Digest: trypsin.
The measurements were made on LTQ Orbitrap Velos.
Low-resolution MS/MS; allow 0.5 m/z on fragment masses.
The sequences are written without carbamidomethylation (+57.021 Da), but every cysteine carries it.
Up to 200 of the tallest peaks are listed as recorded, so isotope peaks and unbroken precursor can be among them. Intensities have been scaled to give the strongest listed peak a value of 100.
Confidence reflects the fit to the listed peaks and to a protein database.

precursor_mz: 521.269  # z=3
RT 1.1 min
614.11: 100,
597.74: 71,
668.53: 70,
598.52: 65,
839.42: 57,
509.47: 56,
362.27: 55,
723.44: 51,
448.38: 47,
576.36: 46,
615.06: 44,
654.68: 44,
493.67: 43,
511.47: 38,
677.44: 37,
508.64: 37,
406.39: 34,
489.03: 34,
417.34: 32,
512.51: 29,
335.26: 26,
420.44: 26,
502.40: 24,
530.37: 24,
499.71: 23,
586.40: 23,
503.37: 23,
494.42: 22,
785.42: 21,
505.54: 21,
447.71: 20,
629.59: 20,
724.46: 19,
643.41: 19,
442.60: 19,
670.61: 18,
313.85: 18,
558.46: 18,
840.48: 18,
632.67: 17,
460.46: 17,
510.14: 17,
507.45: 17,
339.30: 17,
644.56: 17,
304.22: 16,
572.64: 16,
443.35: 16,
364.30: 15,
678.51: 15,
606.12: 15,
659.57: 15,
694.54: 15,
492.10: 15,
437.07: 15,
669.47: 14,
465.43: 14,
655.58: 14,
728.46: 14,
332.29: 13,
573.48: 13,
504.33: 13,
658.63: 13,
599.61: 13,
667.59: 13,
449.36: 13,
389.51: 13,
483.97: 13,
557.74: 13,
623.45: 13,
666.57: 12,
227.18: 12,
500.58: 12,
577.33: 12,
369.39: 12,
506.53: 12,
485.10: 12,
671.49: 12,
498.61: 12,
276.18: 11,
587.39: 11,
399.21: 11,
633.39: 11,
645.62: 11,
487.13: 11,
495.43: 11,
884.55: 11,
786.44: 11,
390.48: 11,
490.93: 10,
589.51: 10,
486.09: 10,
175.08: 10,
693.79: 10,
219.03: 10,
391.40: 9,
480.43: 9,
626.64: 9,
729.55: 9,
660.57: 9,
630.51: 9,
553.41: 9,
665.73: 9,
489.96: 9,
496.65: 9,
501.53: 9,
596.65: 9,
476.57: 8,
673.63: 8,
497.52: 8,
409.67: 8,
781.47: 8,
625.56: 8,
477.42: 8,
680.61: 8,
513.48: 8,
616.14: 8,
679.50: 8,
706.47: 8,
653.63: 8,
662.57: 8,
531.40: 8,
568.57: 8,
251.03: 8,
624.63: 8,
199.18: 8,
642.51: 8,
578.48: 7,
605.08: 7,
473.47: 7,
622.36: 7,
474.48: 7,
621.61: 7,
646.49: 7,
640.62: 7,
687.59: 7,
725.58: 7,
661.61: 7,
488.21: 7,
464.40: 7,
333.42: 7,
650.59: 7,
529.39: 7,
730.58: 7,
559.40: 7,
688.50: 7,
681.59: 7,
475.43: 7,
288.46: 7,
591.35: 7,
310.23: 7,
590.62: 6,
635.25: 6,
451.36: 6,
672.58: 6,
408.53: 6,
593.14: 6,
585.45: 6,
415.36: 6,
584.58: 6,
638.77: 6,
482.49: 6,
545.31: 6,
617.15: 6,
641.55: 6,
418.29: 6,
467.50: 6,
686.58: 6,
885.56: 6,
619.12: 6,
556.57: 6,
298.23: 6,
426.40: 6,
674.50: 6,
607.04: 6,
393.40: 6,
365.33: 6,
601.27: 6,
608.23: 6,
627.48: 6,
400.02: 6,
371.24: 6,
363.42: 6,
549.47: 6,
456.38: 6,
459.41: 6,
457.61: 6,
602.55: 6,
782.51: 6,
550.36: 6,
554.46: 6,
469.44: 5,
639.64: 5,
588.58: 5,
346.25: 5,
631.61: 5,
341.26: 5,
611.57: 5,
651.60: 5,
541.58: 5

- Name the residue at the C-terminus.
  Arginine [R].

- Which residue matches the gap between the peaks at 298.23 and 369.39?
  Observed difference: 71.16. Matching residue: alanine (A). Residue mass: 71.04.

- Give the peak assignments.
  227.18 (b2), 298.23 (b3), 335.26 (y2), 369.39 (b4), 420.44 (b9²⁺), 426.40 (b5), 448.38 (y3), 449.36 (y3 M+1), 460.46 (y7²⁺), 489.03 (y8²⁺), 493.67 (b10²⁺), 576.36 (y4), 577.33 (y4 M+1), 586.40 (b6), 587.39 (b6 M+1), 597.74 (y10²⁺), 643.41 (b7), 668.53 (y12²⁺), 694.54 (b13²⁺), 723.44 (y5), 724.46 (y5 M+1), 839.42 (b9), 840.48 (b9 M+1)

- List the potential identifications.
  LLAAGCGPVFQLCR
Confidence: secure, 99%

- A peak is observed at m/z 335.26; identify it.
  Ion y2 is the peak at m/z 335.26: the last 2 residues (CR), charge 1+.

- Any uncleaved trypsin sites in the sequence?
  The peptide contains none.